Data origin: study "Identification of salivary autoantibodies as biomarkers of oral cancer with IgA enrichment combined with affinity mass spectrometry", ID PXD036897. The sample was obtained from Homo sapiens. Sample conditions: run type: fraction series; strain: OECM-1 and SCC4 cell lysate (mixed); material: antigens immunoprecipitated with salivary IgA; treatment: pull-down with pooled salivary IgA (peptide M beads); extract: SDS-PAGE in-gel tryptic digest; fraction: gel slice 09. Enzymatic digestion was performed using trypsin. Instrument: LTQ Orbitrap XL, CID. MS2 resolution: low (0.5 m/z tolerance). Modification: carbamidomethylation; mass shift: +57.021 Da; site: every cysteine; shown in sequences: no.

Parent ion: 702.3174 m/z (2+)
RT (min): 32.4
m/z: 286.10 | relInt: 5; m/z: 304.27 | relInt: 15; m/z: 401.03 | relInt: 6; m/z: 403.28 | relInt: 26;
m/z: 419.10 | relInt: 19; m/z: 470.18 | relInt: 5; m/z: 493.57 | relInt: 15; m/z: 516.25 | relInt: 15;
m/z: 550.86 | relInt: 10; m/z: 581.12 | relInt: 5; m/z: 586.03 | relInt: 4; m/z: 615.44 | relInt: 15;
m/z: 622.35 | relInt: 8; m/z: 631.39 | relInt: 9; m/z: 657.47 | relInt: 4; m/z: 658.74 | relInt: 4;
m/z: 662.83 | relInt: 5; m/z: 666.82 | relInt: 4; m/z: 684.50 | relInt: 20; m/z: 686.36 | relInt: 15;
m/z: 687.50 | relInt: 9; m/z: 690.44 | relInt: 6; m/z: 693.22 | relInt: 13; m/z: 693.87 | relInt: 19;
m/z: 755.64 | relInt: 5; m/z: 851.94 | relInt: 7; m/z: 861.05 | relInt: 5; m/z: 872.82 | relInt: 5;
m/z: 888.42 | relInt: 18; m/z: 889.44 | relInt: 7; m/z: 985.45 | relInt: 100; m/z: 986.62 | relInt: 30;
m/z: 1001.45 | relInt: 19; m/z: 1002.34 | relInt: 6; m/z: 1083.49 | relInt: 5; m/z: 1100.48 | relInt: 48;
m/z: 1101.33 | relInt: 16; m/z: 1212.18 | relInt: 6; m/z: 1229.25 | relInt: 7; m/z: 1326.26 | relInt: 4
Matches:
1. SSEDPNE(me)DIVER | fairly high
Chemical formula: C56H90N16O26
Calculated mass: 1402.6212 Da
Intensity explained: 71%
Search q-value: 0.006
Protein: Immunoglobulin J chain (JCHAIN, P01591)
Measured neutral mass: 1402.620 Da
Order not fixed by the main ion series: P5-E7, D8-I9, V10-R12
Annotation: 304.27 y2 or b3; 401.03 b4-18; 403.28 y3; 419.10 b4; 493.57 y8^2; 516.25 y4 or b5; 550.86 y9^2; 615.44 y10^2; 631.39 y5; 658.74 y11^2; 693.22 precursor-18^2; 888.42 y7 or b8; 985.45 y8; 986.62 y8 13C; 1001.45 b9; 1002.34 b9 13C; 1100.48 y9; 1101.33 y9 13C